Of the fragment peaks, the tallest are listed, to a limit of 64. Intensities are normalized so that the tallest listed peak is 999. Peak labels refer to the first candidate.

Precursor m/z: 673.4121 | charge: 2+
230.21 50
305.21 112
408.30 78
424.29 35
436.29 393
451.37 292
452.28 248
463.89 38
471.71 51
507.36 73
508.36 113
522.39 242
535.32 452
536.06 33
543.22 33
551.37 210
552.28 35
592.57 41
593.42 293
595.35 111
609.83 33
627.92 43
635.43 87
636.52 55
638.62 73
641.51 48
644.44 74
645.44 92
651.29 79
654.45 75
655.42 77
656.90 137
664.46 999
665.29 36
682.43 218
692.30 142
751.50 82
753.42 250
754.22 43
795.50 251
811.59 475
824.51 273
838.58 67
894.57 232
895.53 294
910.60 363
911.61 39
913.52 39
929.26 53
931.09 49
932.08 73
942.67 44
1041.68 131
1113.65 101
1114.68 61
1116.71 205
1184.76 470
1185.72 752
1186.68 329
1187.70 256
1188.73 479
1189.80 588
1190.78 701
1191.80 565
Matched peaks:
408.30,a1
436.29,b1
451.37,y1
507.36,a2
522.39,y2
535.32,b2
593.42,y3
654.45,a3
682.43,b3
753.42,b4
811.59,y5
824.51,b5
895.53,b6
910.60,y6
911.61,y6 13C
Possible sequences: {"[TMTpro]-MVFAAAK[TMTpro]": "99%"}
Mods: a TMTpro tag on the N-terminus and a TMTpro tag on K7
Theoretical neutral mass: 1344.8085 Da
Error: +0.9 ppm
Explained intensity: 31%
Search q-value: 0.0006
Protein match: E3 ubiquitin-protein ligase RNF213 (RNF213, Q63HN8)

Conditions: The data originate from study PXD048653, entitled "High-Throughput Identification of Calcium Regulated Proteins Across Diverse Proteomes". Material from Homo sapiens was analysed. HEK293T lysate mixed with EGTA, CaCl2, MgCl2 or both, heated 42-62 °C, soluble fraction collected; reduced, alkylated, SP3 cleanup, LysC/trypsin digestion, TMTpro labelling, fractionation; Orbitrap Eclipse LC-MS/MS. Recorded for this sample: strain: HEK293T; material: cell lysate, soluble fraction after heating; treatment: thermal gradient 42-62 °C (PISA); fraction: 3. Cleavage enzyme: trypsin. Instrument and fragmentation method: Orbitrap Eclipse, CID. Expect fragment mass errors of up to 0.5 m/z.